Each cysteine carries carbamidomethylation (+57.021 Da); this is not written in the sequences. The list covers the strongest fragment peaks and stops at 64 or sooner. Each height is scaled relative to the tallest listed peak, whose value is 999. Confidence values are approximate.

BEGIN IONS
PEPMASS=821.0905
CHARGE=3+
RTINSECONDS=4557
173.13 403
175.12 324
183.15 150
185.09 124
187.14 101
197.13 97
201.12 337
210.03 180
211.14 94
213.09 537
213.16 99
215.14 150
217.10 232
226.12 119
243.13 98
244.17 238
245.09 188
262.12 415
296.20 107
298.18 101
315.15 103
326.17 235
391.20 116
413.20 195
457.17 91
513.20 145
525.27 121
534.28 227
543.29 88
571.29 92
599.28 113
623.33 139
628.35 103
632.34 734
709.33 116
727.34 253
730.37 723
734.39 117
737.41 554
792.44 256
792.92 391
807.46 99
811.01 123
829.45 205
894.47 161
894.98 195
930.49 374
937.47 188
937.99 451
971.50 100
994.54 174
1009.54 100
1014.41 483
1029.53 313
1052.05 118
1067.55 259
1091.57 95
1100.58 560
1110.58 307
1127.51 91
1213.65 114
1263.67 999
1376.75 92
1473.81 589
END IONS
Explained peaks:
y(11)	1263.67
y(11)^2	632.34
y(6)	730.37
y(13)	1473.81
y(19)^2	1100.58
y(13)^2	737.41
PN[+0.9840] internal	213.09
y(16)^2	937.99
b(2)	262.12
IS-CO internal	173.13
y(14)-NH3^2	792.92
y(8)	930.49
IS internal	201.12
y(1)	175.12
y(9)	1067.55
y(14)-H2O^2	792.44
PN[+0.9840]ISWQ internal	727.34
PN[+0.9840]I internal	326.17
y(9)^2	534.28
y(7)	829.45
y(15)^2 isotope	894.98
PN[+0.9840]IS internal	413.20
b(2)-NH3	245.09
y(17)^2	994.54
y(15)^2	894.47
PI-CO internal	183.15
IT internal	215.14
y(11)-H2O^2	623.33
PN[+0.9840]-CO internal	185.09
y(9)-H2O^2	525.27
QP internal	226.12
y(18)^2	1052.05
PN[+0.9840]ISW internal	599.28
WQ internal	315.15
TVP internal	298.18
IT-CO internal	187.14
PV internal	197.13
y(19)-H2O^2	1091.57
PI internal	211.14
y(12)	1376.75
b(4)-NH3	457.17
Candidate: FNPN[+0.9840]ISWQPIPVHTVPITEDR
Match confidence: high, 99%
Molecular formula: C113H169N29O33
Calculated monoisotopic mass: 2460.2438 Da
Organism: Homo sapiens
Stretches of unproven order: F1-N2, W7-Q8, P11-V12, P16-D20

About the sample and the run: The sample material stems from Homo sapiens. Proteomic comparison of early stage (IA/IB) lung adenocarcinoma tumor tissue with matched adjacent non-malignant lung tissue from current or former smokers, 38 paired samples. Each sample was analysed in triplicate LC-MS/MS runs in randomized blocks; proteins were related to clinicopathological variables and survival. Recorded for this sample: material: lung tissue; clinical group: lung adenocarcinoma tumor; method: nanoLC-MS/MS, Q Exactive Plus, data-dependent, label-free. Protease: trypsin. The peptide ions were fragmented by HCD.